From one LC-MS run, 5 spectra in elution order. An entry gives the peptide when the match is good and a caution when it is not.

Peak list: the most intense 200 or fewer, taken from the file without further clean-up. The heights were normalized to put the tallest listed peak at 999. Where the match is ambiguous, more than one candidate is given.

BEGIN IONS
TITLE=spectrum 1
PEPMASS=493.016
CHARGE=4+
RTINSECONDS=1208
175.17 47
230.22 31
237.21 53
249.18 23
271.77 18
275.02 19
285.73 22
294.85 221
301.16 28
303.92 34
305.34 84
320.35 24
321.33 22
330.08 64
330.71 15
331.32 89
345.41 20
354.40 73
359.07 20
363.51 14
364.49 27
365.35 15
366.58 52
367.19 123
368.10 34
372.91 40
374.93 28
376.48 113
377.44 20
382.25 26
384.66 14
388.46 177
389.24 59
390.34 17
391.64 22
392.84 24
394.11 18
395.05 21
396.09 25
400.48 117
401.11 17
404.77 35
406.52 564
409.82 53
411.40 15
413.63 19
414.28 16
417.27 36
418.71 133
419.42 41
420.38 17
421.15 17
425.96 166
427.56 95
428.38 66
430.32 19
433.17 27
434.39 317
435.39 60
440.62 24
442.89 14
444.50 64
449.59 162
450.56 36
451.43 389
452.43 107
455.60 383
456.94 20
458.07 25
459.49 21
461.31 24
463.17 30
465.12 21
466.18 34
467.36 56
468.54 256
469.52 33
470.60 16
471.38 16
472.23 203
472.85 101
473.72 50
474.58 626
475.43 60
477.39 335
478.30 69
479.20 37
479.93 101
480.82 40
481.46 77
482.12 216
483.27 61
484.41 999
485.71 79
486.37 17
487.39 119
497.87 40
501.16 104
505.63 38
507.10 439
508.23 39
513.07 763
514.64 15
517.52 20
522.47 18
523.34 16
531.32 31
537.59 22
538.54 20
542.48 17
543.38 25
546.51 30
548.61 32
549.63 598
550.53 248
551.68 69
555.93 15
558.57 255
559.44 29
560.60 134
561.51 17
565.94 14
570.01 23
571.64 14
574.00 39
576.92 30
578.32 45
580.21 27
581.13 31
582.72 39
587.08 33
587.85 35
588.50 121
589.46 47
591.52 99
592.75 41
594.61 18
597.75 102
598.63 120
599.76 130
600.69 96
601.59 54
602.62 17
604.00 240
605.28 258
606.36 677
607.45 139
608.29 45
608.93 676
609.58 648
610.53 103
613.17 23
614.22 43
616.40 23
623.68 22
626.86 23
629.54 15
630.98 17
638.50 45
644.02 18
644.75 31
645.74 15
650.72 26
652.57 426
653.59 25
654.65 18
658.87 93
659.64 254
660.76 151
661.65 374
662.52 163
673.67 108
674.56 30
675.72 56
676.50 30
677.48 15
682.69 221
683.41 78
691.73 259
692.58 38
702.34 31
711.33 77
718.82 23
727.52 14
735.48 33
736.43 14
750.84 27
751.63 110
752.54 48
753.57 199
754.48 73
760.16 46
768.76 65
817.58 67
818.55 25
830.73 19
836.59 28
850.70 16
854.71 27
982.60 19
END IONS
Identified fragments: y1 +K[TMTpro] 451.43 | y2 +H 588.50 | y3 +Y 751.63 | y3++ 376.48 | y4++ +V 425.96 | y6++ +QH 558.57 | y7++ +T 608.93 | y8+++ +F 455.60 | y9+++ +G 474.58 | y10+++ +N[Deamidated] 513.07 | b1 +[TMTpro]-E 434.39 | b3 +N[Deamidated]G 606.36 | b4 +F 753.57 | b7++ +TQH 560.60 | b9++ +VY 691.73 | y7+++ or a1 406.52 | b2 or y6-H2O++ 549.63 | y8++ or b9-H2O++ 682.69 | b1 M+1 435.39 | y1 M+1 452.43 | b3 M+1 607.45 | y3 M+1 752.54 | b4 M+1 754.48
Leading candidate: [TMTpro]-EN[Deamidated]GFTQHVYHK[TMTpro]
ID confidence: 90%
Mods: a TMTpro tag on the N-terminus, deamidation on N2 and a TMTpro tag on K11
Matched intensity: 37%
Protein's organism: Homo sapiens

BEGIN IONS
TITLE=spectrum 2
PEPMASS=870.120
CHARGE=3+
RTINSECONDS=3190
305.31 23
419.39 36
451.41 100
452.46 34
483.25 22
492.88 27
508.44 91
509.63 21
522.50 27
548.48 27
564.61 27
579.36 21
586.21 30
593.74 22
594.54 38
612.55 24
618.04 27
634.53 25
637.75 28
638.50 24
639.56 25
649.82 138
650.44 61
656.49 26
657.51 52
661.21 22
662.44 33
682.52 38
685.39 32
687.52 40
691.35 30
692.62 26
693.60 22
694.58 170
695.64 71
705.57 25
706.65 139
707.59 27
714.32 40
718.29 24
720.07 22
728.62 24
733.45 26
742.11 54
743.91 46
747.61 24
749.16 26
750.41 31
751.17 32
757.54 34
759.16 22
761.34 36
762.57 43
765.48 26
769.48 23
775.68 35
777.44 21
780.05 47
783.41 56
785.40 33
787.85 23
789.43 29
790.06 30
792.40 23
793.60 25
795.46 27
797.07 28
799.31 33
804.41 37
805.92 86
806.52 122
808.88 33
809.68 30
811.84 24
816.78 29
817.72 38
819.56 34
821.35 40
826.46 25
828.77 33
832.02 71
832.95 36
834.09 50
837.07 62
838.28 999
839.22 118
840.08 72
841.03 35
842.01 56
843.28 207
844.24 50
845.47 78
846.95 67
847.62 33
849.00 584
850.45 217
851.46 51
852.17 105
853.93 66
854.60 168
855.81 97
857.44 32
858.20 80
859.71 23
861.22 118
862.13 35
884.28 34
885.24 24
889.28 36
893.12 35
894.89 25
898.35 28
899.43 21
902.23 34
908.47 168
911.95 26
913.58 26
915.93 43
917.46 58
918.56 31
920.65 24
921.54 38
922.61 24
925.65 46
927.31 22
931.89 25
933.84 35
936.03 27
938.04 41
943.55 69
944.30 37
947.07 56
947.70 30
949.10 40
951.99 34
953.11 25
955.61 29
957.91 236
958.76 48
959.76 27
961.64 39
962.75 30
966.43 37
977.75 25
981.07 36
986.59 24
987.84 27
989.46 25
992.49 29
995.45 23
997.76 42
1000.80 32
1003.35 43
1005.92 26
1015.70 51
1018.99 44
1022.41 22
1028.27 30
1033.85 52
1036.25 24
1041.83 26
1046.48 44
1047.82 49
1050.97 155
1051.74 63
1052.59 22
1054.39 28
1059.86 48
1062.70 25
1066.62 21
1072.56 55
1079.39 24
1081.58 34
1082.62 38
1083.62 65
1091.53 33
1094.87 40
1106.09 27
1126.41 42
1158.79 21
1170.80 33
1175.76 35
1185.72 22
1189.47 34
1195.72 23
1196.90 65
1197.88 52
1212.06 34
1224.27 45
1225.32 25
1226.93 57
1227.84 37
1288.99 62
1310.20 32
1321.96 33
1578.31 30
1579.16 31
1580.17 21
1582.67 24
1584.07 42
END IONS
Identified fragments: y1 +K[TMTpro] 451.41 | y2 +G 508.44 | y4 +GE 694.58 | y5 +V 793.60 | y6 +G 850.45 | b8++ 649.82 | b9++ +I 706.65 | b11++ +AQ 805.92 | b14++ +M[Oxidation]GV 957.91 | b16++ or y16++ 1050.97 | y1 M+1 452.46 | y2 M+1 509.63 | y4 M+1 695.64 | y6 M+1 851.46
Leading candidate: [TMTpro]-DSYYSIHQIAQM[Oxidation]GVGEGK[TMTpro] with an M+1 precursor
ID confidence: 90%
Could also be: [TMTpro]-DSYYSIHQIAQ[Deamidated]M[Oxidation]GVGEGK[TMTpro] (prob. 10%)
Deamidation and a 13C precursor both add about 1 Da.
Mods: a TMTpro tag on the N-terminus, oxidation on M12 and a TMTpro tag on K18
Matched intensity: 15%
Protein's organism: Homo sapiens

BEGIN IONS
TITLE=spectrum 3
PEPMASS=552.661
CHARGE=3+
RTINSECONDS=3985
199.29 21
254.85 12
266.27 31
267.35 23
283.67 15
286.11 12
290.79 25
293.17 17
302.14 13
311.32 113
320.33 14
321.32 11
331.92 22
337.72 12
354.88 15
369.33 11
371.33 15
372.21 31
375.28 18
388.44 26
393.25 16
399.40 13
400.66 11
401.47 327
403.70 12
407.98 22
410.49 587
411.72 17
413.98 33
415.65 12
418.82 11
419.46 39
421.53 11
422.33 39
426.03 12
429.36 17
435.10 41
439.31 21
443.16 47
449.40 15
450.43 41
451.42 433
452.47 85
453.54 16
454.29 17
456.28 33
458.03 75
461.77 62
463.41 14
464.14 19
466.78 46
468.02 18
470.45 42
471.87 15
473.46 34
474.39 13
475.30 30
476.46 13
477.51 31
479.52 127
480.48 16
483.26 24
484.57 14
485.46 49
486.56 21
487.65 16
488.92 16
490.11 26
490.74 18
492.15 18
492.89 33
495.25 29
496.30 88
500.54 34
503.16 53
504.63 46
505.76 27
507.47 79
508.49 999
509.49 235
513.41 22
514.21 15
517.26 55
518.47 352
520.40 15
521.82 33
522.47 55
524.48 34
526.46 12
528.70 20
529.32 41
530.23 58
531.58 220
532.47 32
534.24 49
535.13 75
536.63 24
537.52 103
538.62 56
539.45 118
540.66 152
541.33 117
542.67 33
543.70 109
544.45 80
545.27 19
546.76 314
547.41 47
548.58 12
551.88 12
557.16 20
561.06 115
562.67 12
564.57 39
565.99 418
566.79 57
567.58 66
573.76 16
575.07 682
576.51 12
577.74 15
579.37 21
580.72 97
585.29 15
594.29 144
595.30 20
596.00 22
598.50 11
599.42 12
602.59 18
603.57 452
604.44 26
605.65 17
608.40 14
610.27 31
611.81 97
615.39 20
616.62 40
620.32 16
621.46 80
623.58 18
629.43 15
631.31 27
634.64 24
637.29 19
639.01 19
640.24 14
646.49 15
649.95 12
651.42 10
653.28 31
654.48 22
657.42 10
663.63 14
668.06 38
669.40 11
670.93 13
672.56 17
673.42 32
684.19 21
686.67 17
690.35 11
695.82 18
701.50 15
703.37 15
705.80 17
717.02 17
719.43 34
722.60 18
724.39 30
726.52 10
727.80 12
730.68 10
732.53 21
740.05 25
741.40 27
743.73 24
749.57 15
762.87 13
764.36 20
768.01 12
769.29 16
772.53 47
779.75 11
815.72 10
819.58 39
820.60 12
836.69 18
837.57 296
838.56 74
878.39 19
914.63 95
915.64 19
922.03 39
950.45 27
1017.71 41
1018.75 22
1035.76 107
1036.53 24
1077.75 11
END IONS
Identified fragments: none
Leading candidate: unknown

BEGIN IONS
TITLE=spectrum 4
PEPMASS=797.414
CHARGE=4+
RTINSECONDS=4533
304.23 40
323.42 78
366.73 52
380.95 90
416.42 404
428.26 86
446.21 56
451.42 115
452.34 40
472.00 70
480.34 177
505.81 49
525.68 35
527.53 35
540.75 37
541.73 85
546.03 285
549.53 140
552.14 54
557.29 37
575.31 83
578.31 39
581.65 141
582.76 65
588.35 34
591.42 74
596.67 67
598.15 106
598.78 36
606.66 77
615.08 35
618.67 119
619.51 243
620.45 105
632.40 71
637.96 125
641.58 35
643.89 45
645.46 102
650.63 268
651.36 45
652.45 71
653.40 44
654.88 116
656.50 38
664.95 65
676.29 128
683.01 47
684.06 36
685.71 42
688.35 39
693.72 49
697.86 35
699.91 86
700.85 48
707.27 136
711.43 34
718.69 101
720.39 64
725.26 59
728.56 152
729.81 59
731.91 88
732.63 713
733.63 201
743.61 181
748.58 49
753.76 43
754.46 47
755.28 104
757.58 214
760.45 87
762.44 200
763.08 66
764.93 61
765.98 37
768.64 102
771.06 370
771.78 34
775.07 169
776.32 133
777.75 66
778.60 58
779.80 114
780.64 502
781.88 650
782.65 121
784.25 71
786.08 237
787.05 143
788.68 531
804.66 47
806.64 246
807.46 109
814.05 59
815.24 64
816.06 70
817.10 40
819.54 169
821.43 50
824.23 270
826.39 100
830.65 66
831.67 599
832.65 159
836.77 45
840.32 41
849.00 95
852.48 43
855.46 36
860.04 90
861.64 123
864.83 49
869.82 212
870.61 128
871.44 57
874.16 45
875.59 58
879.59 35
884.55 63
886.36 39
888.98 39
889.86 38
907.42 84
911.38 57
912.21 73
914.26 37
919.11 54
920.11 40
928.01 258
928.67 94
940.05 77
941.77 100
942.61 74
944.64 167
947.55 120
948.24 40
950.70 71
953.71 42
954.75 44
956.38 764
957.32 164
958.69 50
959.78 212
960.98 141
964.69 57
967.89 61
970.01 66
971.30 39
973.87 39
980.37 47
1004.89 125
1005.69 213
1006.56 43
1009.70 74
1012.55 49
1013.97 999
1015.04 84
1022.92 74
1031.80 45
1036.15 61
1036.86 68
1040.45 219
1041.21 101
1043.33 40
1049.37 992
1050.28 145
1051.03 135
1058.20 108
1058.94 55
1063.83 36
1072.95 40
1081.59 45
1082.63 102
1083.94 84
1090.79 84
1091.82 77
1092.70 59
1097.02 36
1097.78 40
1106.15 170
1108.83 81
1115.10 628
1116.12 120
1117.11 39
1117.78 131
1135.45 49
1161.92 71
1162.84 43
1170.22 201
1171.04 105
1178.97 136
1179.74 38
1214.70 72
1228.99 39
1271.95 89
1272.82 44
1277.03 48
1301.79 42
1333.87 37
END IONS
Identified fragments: y1 +K[TMTpro] 451.42 | y3 +GH 645.46 | y4 +N[Deamidated] 760.45 | y7 +SHL 1097.78 | y11++ 771.06 | y12++ +A 806.64 | y15++ +GNQ 956.38 | y16++ +D 1013.97 | y17++ +A 1049.37 | y19++ +QM 1178.97 | b3 +[TMTpro]-ENA 619.51 | b4 +L 732.63 | b5 +V 831.67 | b5++ 416.42 | b6 +Q 959.78 | b7 +M 1090.79 | b10 +ADG 1333.87 | b12++ +NQ 788.68 | b13++ +A 824.23 | b15++ +QL 944.64 | b21++ 1271.95 | b6-H2O 941.77 | y1 M+1 452.34 | b3 M+1 620.45 | b4 M+1 733.63 | b5 M+1 832.65 | b6-H2O M+1 942.61 | b6 M+1 960.98
Leading candidate: [TMTpro]-ENALVQMADGNQAQLAMSHLN[Deamidated]GHK[TMTpro]
ID confidence: 98%
Mods: a TMTpro tag on the N-terminus, deamidation on N21 and a TMTpro tag on K24
Matched intensity: 34%
Protein's organism: Homo sapiens

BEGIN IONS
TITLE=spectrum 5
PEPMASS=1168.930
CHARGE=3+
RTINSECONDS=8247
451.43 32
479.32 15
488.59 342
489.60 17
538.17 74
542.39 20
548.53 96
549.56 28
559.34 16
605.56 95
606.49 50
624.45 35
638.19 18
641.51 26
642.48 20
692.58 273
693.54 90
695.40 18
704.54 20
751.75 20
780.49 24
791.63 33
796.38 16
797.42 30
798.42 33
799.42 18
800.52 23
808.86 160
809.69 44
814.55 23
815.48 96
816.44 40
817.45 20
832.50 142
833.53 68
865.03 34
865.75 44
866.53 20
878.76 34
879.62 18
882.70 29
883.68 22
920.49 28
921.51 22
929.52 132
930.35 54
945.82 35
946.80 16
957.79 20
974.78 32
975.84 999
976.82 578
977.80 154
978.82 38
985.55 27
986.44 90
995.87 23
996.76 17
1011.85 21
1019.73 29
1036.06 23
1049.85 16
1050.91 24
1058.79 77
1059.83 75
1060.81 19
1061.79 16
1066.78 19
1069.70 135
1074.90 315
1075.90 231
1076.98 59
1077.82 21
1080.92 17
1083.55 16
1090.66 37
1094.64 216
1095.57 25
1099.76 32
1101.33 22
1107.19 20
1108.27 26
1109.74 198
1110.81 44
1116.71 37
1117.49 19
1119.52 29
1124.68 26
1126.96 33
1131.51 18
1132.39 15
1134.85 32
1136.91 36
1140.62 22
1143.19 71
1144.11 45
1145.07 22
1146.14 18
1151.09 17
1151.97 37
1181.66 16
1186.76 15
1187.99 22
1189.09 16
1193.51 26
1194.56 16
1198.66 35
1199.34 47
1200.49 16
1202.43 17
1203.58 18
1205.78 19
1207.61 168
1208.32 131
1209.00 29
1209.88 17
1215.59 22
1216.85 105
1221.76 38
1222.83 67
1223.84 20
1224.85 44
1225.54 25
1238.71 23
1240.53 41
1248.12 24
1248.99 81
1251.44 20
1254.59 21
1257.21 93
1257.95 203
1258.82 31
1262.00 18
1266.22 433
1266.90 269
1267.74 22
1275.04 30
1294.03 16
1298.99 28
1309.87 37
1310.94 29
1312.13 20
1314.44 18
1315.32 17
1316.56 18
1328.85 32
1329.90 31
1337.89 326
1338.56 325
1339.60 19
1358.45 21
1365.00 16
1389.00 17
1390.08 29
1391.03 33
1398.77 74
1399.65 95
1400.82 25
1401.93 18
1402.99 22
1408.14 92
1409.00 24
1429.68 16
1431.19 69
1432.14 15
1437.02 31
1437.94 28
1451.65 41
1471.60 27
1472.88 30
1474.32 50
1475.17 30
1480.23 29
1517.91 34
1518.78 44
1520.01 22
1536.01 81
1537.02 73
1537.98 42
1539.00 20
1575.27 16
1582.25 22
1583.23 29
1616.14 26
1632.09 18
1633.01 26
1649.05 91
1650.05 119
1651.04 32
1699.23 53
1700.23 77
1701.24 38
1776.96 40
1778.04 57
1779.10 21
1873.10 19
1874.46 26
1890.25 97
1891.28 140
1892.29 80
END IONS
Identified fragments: y1 +K[TMTpro] 451.43 | y2 +P 548.53 | y3 +G 605.56 | y4 +S 692.58 | y5 +V 791.63 | y6 +S 878.76 | y7 +P 975.84 | y7++ 488.59 | y8 +V 1074.90 | y9 +I 1187.99 | y10 +S 1275.04 | y13 +NLN 1616.14 | y13++ 808.86 | b8 832.50 | b11 +PEY 1221.76 | b14 +SQV 1536.01 | b15 +I 1649.05 | b16 +Q 1776.96 | b17 +I 1890.25 | y10-NH3 1257.95 | b8-NH3 815.48 | b9 or y15++ 929.52 | y2 M+1 549.56 | y3 M+1 606.49 | y4 M+1 693.54 | b8-NH3 M+1 816.44 | b8 M+1 833.53 | y6 M+1 879.62 | y7 M+1 976.82 | y8 M+1 1075.90 | y9 M+1 1189.09 | y10-NH3 M+1 1258.82 | b14 M+1 1537.02 | b17 M+1 1891.28
Leading candidate: NDQNSSGEPEYSQVIQINLNSIVPSVSGPK[TMTpro]
ID confidence: 99%
Mods: a TMTpro tag on K30
Matched intensity: 39%
Protein's organism: Homo sapiens

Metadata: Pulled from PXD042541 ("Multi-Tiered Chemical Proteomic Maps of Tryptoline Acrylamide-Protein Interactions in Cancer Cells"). In terms of species, the sample is from Homo sapiens. Human cancer cells treated with alkynylated stereoprobes; labelled proteins enriched and analysed by multiplexed chemoproteomic LC-MS/MS on Orbitrap Fusion/Eclipse. Recorded for this sample: strain: Ramos; material: cells. Digested with trypsin. Peptides were fragmented with CID. MS2 resolution: low (0.5 m/z tolerance).